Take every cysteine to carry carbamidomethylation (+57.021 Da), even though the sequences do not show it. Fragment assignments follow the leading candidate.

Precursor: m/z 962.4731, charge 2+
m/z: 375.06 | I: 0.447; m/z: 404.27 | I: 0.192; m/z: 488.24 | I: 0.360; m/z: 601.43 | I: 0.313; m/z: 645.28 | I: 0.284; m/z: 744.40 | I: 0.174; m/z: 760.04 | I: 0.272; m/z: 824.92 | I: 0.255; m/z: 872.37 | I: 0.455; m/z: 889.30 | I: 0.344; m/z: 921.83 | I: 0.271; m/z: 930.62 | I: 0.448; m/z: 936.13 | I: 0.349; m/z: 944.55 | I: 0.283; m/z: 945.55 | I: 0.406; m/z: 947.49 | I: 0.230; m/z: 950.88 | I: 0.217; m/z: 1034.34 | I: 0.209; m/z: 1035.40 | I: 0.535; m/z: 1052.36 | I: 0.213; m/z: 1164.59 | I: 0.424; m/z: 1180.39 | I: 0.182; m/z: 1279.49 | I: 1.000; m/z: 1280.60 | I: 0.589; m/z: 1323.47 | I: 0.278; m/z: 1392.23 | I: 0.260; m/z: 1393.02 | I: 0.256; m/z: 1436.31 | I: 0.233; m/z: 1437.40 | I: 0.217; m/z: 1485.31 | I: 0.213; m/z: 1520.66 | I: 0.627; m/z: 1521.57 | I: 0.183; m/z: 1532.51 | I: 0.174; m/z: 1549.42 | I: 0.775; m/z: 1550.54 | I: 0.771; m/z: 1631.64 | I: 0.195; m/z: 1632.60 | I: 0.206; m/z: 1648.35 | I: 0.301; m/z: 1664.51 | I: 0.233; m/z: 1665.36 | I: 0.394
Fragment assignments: y3 = 375.06, y4 = 488.24, y5 = 601.43, y6 = 744.40, y7 = 872.37, y8 = 1035.40, y9 = 1164.59, y10 = 1279.49, y12 = 1520.66, y13^2 = 824.92, b3 = 404.27, b5 = 645.28, b6 = 760.04, b7 = 889.30, b8 = 1052.36, b9 = 1180.39, b10 = 1323.47, b11 = 1436.31, b12 = 1549.42, b13 = 1664.51, y13-NH3 = 1631.64, b8-H2O = 1034.34, b12-NH3 = 1532.51, y10 13C = 1280.60, b11 13C = 1437.40, y12 13C = 1521.57, b12 13C = 1550.54, y13-NH3 13C = 1632.60
Potential peptides: {"M(ox)QQQLDEYQE(me)LLDIK": "good, 90%"}
Modified residues: oxidation on M1 and methylation on E10
Theoretical neutral mass: 1922.9295 Da
Intensity explained: 74%
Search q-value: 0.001
Order not shown by the fragments: M1-Q2, Q4-L5, I14-K15

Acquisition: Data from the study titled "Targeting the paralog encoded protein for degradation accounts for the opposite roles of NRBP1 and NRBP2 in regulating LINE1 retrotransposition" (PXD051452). Sample origin: Homo sapiens. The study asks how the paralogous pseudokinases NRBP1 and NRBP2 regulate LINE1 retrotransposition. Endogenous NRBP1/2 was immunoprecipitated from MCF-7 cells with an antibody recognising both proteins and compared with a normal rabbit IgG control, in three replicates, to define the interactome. Recorded for this sample: strain: MCF-7; material: cells; extract: immunoprecipitate, in-gel trypsin digest. The proteins underwent trypsin digestion. Low-resolution MS/MS; allow 0.5 m/z on fragment masses.